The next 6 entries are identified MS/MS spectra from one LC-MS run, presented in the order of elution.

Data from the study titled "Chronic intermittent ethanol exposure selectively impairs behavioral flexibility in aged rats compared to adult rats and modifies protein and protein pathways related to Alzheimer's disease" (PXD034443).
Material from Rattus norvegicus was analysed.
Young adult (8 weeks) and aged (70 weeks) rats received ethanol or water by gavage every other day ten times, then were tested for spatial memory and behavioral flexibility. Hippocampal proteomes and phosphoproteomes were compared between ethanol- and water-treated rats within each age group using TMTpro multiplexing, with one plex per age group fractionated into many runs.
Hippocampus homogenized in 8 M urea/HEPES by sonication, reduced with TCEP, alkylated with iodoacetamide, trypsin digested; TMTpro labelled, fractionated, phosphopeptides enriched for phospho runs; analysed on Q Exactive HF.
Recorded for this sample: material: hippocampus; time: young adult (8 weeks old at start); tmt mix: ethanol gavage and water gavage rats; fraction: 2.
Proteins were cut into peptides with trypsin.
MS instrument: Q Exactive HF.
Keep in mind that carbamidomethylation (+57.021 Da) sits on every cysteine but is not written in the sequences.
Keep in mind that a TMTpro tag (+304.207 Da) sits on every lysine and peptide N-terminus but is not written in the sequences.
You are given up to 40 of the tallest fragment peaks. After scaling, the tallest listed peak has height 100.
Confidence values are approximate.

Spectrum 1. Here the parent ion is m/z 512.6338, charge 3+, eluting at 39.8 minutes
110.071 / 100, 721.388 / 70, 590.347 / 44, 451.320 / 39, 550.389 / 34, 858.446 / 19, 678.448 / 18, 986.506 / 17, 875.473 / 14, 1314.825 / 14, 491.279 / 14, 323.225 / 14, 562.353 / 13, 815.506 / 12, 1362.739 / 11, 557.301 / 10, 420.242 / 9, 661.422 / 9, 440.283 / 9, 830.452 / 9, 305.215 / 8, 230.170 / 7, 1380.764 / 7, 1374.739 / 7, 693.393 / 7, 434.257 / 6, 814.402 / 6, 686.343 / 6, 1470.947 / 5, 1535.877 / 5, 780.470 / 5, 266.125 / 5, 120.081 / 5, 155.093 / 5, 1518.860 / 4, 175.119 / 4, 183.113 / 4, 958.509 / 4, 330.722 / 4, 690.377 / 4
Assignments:
* 451.32 = y1
* 550.39 = y2
* 678.45 = y3
* 815.51 = y4
* 434.26 = b1
* 491.28 = b2
* 590.35 = b3
* 721.39 = b4
* 858.45 = b5
* 986.51 = b6
* 661.42 = y3-NH3
* 562.35 = a3
* 693.39 = a4
* 830.45 = a5
* 958.51 = a6
* 266.13 = internal HQ
* 110.07 = imm(H)
* 305.22 = whole tag
Proposed sequence: EGVMHQVK
Estimated probability: 99%
Calculated monoisotopic mass: 1534.8787 Da; Observed mass: 1534.880 Da

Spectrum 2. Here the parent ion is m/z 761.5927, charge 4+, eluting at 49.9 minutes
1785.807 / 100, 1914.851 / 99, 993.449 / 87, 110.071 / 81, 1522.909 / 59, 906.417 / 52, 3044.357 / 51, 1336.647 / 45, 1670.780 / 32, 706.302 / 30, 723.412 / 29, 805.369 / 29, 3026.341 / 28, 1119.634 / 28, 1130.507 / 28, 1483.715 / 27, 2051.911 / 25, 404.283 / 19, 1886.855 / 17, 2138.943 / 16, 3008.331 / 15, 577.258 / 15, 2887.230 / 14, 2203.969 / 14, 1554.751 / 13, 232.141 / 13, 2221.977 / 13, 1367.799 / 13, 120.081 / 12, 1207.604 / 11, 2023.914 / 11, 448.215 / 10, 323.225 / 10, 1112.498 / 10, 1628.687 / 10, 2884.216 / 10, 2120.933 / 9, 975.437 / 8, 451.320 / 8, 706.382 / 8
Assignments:
* 232.14 = y2
* 448.22 = y4
* 577.26 = y5
* 706.30 = y6
* 805.37 = y7
* 906.42 = y8
* 993.45 = y9
* 1130.51 = y10
* 723.41 = b3
* 1207.60 = b8
* 1336.65 = b9
* 1483.72 = b10
* 1554.75 = b11
* 975.44 = y9-H2O
* 1112.50 = y10-H2O
* 706.38 = b3-NH3
* 2221.98 = b17-NH3
* 110.07 = imm(H)
* 120.08 = imm(F)
Proposed sequence: FRDPGSENEFADDEHSTVEESEGR
Estimated probability: 99%
Calculated monoisotopic mass: 3042.3400 Da; Observed mass: 3042.342 Da

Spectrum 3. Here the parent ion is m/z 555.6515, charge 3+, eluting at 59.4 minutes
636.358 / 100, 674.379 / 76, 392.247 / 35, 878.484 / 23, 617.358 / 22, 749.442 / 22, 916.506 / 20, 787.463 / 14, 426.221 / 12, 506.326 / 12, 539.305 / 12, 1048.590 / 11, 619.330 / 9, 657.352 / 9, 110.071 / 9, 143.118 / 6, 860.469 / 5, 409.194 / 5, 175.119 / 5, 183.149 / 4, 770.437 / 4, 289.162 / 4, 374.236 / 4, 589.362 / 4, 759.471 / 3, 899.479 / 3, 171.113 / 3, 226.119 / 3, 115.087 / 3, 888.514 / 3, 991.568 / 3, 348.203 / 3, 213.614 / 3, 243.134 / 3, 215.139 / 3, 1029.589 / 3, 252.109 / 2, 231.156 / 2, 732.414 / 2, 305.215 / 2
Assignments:
* 175.12 = y1
* 289.16 = y2
* 426.22 = y3
* 213.61 = y3++
* 539.31 = y4
* 636.36 = y5
* 749.44 = y6
* 878.48 = y7
* 991.57 = y8
* 1048.59 = y9
* 392.25 = b1
* 617.36 = b3
* 674.38 = b4
* 787.46 = b5
* 916.51 = b6
* 1029.59 = b7
* 409.19 = y3-NH3
* 619.33 = y5-NH3
* 732.41 = y6-NH3
* 860.47 = y7-H2O
* 657.35 = b4-NH3
* 770.44 = b5-NH3
* 899.48 = b6-NH3
* 589.36 = a3
* 759.47 = a5
* 888.51 = a6
* 143.12 = internal GL-CO
* 171.11 = internal GL
* 215.14 = internal LE-CO
* 226.12 = internal PQ
* 243.13 = internal LE
* 252.11 = internal HN
* 348.20 = internal PLH
* 110.07 = imm(H)
* 305.22 = whole tag
Proposed sequence: SPQGLELPLHNR
Estimated probability: 99%
Calculated monoisotopic mass: 1663.9330 Da; Observed mass: 1663.933 Da

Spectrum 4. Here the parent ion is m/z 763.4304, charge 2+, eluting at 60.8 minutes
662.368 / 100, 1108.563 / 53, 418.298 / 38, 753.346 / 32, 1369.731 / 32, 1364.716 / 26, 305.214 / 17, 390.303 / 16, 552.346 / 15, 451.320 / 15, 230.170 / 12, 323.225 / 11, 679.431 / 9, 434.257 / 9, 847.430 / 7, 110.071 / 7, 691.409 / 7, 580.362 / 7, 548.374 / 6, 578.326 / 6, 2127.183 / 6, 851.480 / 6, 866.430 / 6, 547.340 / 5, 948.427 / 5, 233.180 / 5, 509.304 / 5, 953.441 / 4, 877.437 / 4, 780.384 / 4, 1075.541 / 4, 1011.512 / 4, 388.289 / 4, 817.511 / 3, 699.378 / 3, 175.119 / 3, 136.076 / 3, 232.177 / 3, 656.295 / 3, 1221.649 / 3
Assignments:
* 451.32 = y1
* 580.36 = y2
* 679.43 = y3
* 851.48 = y5
* 1011.51 = y6
* 1108.56 = y7
* 418.30 = b1
* 847.43 = b5
* 1075.54 = b7
* 390.30 = a1
* 305.21 = whole tag
Proposed sequence: LPCGDVEK
Estimated probability: 99%
Calculated monoisotopic mass: 1524.8467 Da; Observed mass: 1524.846 Da

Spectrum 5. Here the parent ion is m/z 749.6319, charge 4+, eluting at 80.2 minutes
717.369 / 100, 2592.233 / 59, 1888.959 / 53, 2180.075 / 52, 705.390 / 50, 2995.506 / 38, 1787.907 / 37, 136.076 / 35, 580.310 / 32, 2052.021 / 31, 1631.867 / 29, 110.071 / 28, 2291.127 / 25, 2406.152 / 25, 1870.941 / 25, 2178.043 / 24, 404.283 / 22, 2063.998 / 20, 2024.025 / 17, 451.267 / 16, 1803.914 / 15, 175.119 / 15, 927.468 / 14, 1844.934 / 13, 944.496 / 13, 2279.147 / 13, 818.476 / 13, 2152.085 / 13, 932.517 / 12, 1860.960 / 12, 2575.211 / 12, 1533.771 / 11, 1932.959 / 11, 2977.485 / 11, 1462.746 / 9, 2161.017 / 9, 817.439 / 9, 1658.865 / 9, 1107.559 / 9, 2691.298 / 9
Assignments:
* 175.12 = y1
* 451.27 = y3
* 580.31 = y4
* 717.37 = y5
* 944.50 = y7
* 1107.56 = y8
* 1533.77 = y12
* 1803.91 = y14
* 1932.96 = y15
* 2064.00 = y16
* 2178.04 = y17
* 2291.13 = y18
* 2406.15 = y19
* 2592.23 = y20
* 404.28 = b1
* 705.39 = b3
* 818.48 = b4
* 932.52 = b5
* 1462.75 = b9
* 1658.87 = b11
* 1787.91 = b12
* 1888.96 = b13
* 2052.02 = b14
* 2180.08 = b15
* 2279.15 = b16
* 927.47 = y7-NH3
* 2161.02 = y17-NH3
* 2575.21 = y20-NH3
* 1870.94 = b13-H2O
* 2691.30 = b19-NH3
* 1860.96 = a13
* 2024.03 = a14
* 2152.09 = a15
* 2995.51 = precursor
* 110.07 = imm(H)
* 136.08 = imm(Y)
Proposed sequence: VWDLNMENRPVETYQVHEYLR
Estimated probability: 99%
Calculated monoisotopic mass: 2994.4983 Da; Observed mass: 2994.498 Da

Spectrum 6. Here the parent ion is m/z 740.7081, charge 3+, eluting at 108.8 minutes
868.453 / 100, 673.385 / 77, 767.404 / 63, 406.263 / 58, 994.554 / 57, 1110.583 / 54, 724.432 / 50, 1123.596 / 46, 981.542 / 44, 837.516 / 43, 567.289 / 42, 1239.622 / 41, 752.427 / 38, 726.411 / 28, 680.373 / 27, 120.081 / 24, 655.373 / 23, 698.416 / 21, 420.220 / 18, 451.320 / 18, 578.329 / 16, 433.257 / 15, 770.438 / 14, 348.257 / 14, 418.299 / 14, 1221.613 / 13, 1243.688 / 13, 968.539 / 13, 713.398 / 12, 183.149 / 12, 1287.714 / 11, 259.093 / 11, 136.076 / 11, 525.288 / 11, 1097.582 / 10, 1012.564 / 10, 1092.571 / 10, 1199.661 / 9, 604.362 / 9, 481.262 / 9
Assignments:
* 420.22 = y4
* 567.29 = y5
* 680.37 = y6
* 767.40 = y7
* 868.45 = y8
* 981.54 = y9
* 1110.58 = y10
* 1239.62 = y11
* 406.26 = b1
* 604.36 = b3
* 1092.57 = y10-H2O
* 1221.61 = y11-H2O
* 673.39 = b4-H3PO4
* 770.44 = b5-H3PO4
* 1012.56 = b7-H3PO4
* 259.09 = internal EE
* 120.08 = imm(F)
Proposed sequence: TPTS(ph)PLEELTSLFTSGR
Estimated probability: 98%
Calculated monoisotopic mass: 2219.1047 Da; Observed mass: 2219.102 Da